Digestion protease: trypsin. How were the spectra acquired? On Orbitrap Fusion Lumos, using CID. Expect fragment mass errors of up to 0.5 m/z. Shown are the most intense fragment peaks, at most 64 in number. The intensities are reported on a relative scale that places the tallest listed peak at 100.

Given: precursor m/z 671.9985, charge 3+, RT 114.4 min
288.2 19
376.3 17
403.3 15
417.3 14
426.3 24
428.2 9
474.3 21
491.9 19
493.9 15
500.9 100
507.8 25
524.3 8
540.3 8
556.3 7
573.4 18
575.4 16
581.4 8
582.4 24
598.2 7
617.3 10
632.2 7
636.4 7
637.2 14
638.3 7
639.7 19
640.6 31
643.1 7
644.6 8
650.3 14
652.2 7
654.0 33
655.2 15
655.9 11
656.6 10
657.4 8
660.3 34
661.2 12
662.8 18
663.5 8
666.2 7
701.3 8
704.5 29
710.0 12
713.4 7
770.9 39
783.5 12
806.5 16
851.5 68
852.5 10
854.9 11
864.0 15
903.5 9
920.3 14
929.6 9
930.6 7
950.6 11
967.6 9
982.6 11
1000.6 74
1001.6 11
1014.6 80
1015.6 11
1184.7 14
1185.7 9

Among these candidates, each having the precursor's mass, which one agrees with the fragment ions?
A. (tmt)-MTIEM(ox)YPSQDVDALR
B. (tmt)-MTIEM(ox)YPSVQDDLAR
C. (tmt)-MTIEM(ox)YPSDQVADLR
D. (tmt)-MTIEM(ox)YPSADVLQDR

Result: C, (tmt)-MTIEM(ox)YPSDQVADLR. Tally of matched b and y ions: 12 for A, 10 for B, 14 for C and 9 for D.

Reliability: near certain, 98%
Fragment ions: 288.2 y2; 403.3 y3; 474.3 y4; 491.9 y9-H2O++; 500.9 y9++; 573.4 y5; 575.4 b3; 582.4 y10++; 655.9 y11++; 666.2 precursor-H2O+++; 704.5 b4; 770.9 b11++; 806.5 b12++; 851.5 b5; 852.5 b5 isotope; 854.9 b13-H2O++; 864.0 b13++; 903.5 y8; 982.6 y9-H2O; 1000.6 y9; 1001.6 y9 isotope; 1014.6 b6; 1015.6 b6 isotope